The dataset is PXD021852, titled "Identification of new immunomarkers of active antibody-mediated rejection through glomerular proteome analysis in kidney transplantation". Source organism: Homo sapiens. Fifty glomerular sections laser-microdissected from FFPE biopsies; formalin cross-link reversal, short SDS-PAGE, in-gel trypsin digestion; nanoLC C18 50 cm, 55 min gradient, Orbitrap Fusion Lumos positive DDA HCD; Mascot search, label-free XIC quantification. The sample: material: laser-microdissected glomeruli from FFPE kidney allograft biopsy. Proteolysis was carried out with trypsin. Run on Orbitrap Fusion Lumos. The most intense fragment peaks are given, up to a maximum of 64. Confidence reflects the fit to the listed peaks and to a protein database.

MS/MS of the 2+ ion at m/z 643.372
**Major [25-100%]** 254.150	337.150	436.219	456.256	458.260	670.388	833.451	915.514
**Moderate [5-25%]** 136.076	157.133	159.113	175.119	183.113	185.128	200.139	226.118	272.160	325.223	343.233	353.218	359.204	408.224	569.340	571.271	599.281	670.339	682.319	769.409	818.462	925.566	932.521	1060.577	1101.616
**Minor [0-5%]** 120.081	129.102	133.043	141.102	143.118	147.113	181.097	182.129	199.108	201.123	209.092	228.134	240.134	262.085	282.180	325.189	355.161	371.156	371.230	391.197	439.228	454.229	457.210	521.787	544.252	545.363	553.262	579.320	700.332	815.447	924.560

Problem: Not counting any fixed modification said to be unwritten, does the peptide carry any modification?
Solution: Yes, namely deamidation on Q8.

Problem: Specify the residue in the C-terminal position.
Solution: Lysine, i.e. K.

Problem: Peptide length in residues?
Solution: Residues: 13.

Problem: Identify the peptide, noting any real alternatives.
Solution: LASVPGSQ(deam)TVVVK
Estimated confidence: 95%

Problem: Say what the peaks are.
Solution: y1-H2O (129.102); y1 (147.113); a2 (157.133); b2 (185.128); b3-H2O (254.150); b3 (272.160); a4 (343.233); b4-H2O (353.218); internal PGSQ(deam) (371.156); b4 (371.230); y9 2+ (458.260); y5 (545.363); internal PGSQ(deam)TV (571.271); y8 (818.462); y9 (915.514); y11 (1101.616)